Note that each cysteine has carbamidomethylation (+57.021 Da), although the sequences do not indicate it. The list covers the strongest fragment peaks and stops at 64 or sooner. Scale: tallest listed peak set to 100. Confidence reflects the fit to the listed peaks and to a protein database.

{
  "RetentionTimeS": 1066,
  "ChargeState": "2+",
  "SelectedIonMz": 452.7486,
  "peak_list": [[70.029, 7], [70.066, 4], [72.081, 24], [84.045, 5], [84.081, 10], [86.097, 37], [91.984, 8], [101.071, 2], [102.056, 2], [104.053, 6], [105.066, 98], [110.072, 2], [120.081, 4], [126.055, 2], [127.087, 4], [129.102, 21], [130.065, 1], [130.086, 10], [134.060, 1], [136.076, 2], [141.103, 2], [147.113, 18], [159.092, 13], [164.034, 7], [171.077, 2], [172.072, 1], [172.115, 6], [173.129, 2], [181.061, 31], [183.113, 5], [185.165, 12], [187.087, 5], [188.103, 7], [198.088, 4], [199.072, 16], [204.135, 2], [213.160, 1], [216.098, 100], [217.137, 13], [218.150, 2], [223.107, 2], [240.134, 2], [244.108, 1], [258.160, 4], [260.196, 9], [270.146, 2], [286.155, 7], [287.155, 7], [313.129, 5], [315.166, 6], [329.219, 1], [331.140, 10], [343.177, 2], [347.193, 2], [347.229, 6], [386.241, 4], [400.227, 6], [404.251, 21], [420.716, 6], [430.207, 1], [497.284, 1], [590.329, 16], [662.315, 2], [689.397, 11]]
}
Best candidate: SQVWGSLK
How sure: very high
PTMs: none
Chemical formula: C41H65N11O12
Calculated monoisotopic mass: 903.4814 Da
Error: +1.4 ppm
Bond coverage: 6 of 7
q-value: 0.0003
Observed mass: 903.483 Da
Explained peaks: V immonium = 72.081, Q-NH3 immonium = 84.045, K-NH3 immonium = 84.081, L/I immonium = 86.097, Q immonium = 101.071, y_1-H2O = 129.102, y_1-NH3 = 130.086, y_1 = 147.113, W immonium = 159.092, a_2 = 188.103, b_2-H2O = 198.088, b_2-NH3 = 199.072, b_2 = 216.098, int. WG = 244.108, int. VW-CO = 258.160, y_2 = 260.196, int. VW = 286.155, y_5-NH3²⁺ = 287.155, int. WGS-H2O = 313.129, b_3 = 315.166, y_3-H2O = 329.219, int. WGS = 331.140, int. VWG = 343.177, y_3 = 347.229, y_4-H2O = 386.241, y_7-H2O²⁺ = 400.227, y_4 = 404.251, int. VWGS = 430.207, y_5 = 590.329, y_6 = 689.397

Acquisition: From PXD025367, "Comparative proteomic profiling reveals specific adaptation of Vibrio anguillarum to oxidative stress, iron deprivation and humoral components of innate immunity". Species: Vibrio anguillarum. Proteolysis: trypsin. The instrument was Q Exactive, and the fragmentation method was HCD.